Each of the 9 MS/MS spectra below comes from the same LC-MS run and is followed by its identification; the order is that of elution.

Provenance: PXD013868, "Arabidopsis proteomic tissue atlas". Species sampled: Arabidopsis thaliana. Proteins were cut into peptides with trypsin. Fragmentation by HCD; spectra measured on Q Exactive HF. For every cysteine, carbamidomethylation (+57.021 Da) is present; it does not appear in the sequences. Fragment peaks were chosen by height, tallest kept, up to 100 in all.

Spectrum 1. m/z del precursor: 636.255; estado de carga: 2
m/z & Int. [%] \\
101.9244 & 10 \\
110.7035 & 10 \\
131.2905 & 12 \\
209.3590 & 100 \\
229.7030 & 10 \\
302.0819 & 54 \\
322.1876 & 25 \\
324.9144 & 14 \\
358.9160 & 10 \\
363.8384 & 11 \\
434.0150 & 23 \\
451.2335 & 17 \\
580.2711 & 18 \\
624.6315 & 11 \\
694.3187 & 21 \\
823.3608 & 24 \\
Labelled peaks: 322.1876 -> y2, 451.2335 -> y3, 580.2711 -> y4, 694.3187 -> y5, 823.3608 -> y6
Match: GNEM[+15.9949]ENEEFR with an M+1 precursor
Probability: 0.99

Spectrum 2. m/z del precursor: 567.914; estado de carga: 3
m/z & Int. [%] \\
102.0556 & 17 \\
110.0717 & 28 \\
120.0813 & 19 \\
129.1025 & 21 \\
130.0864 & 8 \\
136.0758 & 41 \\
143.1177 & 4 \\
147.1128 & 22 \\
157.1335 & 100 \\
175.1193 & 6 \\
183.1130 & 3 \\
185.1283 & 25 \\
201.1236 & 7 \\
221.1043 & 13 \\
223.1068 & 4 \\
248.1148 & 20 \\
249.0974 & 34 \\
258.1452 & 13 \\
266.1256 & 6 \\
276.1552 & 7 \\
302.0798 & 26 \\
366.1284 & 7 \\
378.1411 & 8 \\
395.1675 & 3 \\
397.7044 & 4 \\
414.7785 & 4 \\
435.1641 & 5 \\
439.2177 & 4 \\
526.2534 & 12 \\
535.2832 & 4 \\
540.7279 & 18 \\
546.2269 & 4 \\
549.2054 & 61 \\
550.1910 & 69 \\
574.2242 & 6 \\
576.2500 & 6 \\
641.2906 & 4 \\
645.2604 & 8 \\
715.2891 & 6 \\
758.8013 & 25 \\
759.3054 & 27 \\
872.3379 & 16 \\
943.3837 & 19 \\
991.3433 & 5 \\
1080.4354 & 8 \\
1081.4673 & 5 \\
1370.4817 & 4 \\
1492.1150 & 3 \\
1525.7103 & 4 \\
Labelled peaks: 147.1128 -> y1, 276.1552 -> y2, 439.2177 -> y3, 526.2534 -> y4, 872.3379 -> y7, 943.3837 -> y8, 1080.4354 -> y9, 540.7279 -> y9(2+), 576.2500 -> y10(2+), 715.2891 -> y12(2+), 758.8013 -> y13(2+), 185.1283 -> b2, 129.1025 -> y1-18, 130.0864 -> y1-17, 258.1452 -> y2-18, 157.1335 -> a2, 183.1130 -> int(LS-18), 201.1236 -> int(LS), 366.1284 -> int(SDY), 102.0556 -> immonium E, 110.0717 -> immonium H, 136.0758 -> immonium Y, 759.3054 -> y13(2+) isotope
Match: ALSDYAHACADSYEK with an M+1 precursor
Probability: 0.99

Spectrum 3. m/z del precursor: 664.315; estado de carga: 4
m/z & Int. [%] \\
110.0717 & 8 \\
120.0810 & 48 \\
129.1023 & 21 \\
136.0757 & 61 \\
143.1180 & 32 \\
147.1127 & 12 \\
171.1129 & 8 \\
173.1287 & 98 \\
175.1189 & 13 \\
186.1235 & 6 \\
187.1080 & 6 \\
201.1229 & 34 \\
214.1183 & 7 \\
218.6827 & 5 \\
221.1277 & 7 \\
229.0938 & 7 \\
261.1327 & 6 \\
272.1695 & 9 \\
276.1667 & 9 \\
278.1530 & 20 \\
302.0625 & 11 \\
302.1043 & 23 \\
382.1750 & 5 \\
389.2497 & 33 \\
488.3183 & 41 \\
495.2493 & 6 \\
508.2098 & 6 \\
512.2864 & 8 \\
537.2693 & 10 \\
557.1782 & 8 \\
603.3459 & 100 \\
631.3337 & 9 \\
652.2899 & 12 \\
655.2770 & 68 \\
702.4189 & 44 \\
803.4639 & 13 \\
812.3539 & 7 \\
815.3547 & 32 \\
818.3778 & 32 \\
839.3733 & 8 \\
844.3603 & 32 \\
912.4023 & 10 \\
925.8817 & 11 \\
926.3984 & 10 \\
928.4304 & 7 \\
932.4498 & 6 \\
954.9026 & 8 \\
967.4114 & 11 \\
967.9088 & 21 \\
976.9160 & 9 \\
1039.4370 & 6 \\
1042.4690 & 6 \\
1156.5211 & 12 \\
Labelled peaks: 175.1189 -> y1, 276.1667 -> y2, 389.2497 -> y3, 488.3183 -> y4, 603.3459 -> y5, 702.4189 -> y6, 803.4639 -> y7, 818.3778 -> y21(3+), 201.1229 -> b2, 844.3603 -> b15(2+), 186.1235 -> y3-18(2+), 967.4114 -> b17-18(2+), 967.9088 -> b17-17(2+), 173.1287 -> a2, 136.0757 -> immonium Y
Match: SLSEDDDSRRPEDANYTVDVLTR with an M+1 precursor
Probability: 0.90

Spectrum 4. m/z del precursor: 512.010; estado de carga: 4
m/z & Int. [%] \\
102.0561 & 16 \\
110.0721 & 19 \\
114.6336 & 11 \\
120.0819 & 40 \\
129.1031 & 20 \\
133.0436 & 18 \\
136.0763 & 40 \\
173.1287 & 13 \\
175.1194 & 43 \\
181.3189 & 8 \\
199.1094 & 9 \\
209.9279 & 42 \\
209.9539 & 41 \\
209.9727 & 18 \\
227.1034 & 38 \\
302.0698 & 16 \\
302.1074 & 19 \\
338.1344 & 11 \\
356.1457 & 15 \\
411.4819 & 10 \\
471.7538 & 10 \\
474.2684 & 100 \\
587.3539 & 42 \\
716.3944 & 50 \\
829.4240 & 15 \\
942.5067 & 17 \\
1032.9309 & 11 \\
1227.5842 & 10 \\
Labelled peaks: 175.1194 -> y1, 474.2684 -> y4, 587.3539 -> y5, 716.3944 -> y6, 829.4240 -> b7, 942.5067 -> b8, 471.7538 -> b8(2+), 199.1094 -> int(PE-28), 227.1034 -> int(PE), 338.1344 -> int(PEE-18), 356.1457 -> int(PEE), 102.0561 -> immonium E, 110.0721 -> immonium H, 133.0436 -> immonium C(cam), 136.0763 -> immonium Y
Match: HKGTYEIICPEEIGLER with an M+1 precursor
Probability: 0.90

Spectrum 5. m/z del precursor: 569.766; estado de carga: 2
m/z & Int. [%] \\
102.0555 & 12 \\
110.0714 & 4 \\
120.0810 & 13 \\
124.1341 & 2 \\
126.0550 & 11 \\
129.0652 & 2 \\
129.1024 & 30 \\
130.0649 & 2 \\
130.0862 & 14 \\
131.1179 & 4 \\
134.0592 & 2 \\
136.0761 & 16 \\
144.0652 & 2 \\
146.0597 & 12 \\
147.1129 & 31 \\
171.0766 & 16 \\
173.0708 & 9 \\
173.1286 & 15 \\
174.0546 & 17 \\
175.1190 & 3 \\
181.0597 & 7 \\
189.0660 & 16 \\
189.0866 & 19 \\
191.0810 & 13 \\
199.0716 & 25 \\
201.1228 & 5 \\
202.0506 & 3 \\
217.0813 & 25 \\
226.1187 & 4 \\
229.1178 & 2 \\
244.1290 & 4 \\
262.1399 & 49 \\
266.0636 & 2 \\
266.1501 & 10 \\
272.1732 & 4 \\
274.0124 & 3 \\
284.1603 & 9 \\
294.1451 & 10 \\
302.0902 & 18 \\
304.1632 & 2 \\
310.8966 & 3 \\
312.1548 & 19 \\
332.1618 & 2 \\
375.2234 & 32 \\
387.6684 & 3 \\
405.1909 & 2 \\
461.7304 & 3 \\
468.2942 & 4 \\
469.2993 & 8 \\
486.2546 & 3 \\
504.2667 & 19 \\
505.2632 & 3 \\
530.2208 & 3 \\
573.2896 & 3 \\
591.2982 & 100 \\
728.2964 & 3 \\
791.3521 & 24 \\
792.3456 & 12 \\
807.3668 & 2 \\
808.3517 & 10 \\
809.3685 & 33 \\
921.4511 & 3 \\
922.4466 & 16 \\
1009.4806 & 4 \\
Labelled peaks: 147.1129 -> y1, 262.1399 -> y2, 375.2234 -> y3, 504.2667 -> y4, 591.2982 -> y5, 809.3685 -> y6, 405.1909 -> y6(2+), 922.4466 -> y7, 461.7304 -> y7(2+), 1009.4806 -> y8, 217.0813 -> b2, 129.1024 -> y1-18, 130.0862 -> y1-17, 244.1290 -> y2-18, 486.2546 -> y4-18, 573.2896 -> y5-18, 791.3521 -> y6-18, 792.3456 -> y6-17, 199.0716 -> b2-18, 312.1548 -> b3-18, 530.2208 -> b4-18, 102.0555 -> a1, 189.0866 -> a2, 173.1286 -> int(SL-28), 201.1228 -> int(SL), 229.1178 -> int(LD), 304.1632 -> int(LW[+31.9898]-28), 332.1618 -> int(LW[+31.9898])
Match: ESLW[+31.9898]SELDK
Probability: 0.90

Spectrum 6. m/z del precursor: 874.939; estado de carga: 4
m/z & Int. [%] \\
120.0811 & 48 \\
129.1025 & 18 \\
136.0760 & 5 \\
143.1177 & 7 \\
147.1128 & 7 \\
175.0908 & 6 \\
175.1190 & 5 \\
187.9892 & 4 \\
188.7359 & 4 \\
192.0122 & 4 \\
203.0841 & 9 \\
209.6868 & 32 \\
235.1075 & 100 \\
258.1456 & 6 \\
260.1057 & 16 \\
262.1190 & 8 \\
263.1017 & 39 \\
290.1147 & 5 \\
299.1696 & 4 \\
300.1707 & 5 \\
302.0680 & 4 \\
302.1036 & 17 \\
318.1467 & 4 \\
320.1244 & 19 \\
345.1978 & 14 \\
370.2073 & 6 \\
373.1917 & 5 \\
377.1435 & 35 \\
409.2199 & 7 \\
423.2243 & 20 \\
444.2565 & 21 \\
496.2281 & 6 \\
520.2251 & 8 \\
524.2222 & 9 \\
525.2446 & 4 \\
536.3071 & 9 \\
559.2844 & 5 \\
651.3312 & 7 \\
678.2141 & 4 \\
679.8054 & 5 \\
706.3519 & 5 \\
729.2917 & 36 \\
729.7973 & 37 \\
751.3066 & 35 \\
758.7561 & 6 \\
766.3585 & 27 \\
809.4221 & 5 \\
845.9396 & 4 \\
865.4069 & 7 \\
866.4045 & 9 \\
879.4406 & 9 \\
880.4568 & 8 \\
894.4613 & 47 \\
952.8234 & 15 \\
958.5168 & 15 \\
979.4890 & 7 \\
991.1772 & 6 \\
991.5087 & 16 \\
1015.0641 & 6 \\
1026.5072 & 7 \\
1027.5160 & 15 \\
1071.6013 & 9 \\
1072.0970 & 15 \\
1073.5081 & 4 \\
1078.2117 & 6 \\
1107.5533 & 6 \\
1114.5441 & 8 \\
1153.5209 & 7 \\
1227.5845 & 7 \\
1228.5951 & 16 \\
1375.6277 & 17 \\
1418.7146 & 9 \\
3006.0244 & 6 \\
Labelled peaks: 175.1190 -> y1, 409.2199 -> y3, 866.4045 -> y7, 979.4890 -> y8, 1107.5533 -> y9, 1418.7146 -> y12, 845.9396 -> y15(2+), 894.4613 -> y16(2+), 958.5168 -> y17(2+), 1015.0641 -> y18(2+), 1071.6013 -> y19(2+), 1078.2117 -> y30(3+), 263.1017 -> b2, 320.1244 -> b3, 377.1435 -> b4, 524.2222 -> b5, 952.8234 -> b27(3+), 991.1772 -> b28(3+), 235.1075 -> a2, 262.1190 -> int(FGG), 299.1696 -> int(QAV), 370.2073 -> int(KPGS), 120.0811 -> immonium F, 991.5087 -> b28(3+) isotope, 1072.0970 -> y19(2+) isotope
Match: DFGGFDGEDDQAVLLKPGSKPLTQIVQDDSFR with an M+2 precursor
Probability: 0.98

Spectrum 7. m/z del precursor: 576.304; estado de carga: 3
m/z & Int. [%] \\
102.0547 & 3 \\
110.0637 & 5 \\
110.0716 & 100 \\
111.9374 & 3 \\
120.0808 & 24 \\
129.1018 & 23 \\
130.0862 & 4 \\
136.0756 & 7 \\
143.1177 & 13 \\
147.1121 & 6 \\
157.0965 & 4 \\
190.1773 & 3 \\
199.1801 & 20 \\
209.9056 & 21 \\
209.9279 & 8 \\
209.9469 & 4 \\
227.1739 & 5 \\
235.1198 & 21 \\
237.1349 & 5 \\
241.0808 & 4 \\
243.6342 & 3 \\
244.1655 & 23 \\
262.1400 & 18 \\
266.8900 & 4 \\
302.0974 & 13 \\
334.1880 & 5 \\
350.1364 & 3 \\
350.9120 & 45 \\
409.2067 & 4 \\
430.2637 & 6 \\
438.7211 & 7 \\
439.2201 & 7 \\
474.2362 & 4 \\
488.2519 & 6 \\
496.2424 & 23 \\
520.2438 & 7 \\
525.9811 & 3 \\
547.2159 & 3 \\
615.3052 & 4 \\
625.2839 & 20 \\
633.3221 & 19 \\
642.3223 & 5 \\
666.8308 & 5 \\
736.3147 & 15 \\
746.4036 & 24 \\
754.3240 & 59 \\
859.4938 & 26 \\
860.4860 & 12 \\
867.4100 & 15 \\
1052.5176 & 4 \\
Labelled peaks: 147.1121 -> y1, 262.1400 -> y2, 409.2067 -> y3, 496.2424 -> y4, 625.2839 -> y5, 754.3240 -> y6, 867.4100 -> y7, 227.1739 -> b2, 746.4036 -> b6, 859.4938 -> b7, 129.1018 -> y1-18, 130.0862 -> y1-17, 736.3147 -> y6-18, 199.1801 -> a2, 350.1364 -> int(SFD), 520.2438 -> int(KEFD), 102.0547 -> immonium E, 120.0808 -> immonium F
Match: LIKEFDLIEESFDK with an M+1 precursor
Probability: 0.99

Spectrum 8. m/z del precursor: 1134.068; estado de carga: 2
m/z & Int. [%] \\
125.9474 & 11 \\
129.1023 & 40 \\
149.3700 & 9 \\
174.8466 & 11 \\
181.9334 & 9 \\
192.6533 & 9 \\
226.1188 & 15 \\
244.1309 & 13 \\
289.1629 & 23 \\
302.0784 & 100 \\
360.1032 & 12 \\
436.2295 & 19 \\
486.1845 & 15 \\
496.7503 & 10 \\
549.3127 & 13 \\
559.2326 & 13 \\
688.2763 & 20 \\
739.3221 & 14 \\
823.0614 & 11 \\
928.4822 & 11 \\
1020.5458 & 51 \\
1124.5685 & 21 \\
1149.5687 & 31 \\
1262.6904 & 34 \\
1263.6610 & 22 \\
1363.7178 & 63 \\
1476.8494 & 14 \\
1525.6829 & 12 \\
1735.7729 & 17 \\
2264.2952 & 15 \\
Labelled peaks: 289.1629 -> y3, 436.2295 -> y4, 549.3127 -> y5, 1020.5458 -> y10, 1363.7178 -> y13, 360.1032 -> b3, 559.2326 -> b5, 688.2763 -> b6, 244.1309 -> int(DK)
Match: DEDKAETLTLESGDVLLFGGR with an M+2 precursor
Probability: 0.99

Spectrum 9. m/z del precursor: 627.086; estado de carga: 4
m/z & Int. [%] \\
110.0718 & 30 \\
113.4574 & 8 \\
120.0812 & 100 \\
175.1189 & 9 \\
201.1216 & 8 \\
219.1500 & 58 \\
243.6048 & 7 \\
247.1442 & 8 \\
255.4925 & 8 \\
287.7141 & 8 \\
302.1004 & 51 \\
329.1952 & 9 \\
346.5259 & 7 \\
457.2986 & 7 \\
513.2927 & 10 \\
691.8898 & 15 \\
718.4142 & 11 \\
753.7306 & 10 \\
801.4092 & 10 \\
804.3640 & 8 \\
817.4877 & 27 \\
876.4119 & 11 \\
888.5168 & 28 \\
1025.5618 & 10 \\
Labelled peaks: 175.1189 -> y1, 718.4142 -> y6, 817.4877 -> y7, 888.5168 -> y8, 1025.5618 -> y9, 513.2927 -> y9(2+), 691.8898 -> y12(2+), 247.1442 -> b2, 876.4119 -> b8-18, 219.1500 -> a2, 110.0718 -> immonium H, 120.0812 -> immonium F
Match: VFGEFGEKLDPFLHAVVETTIR with an M+1 precursor
Probability: 0.90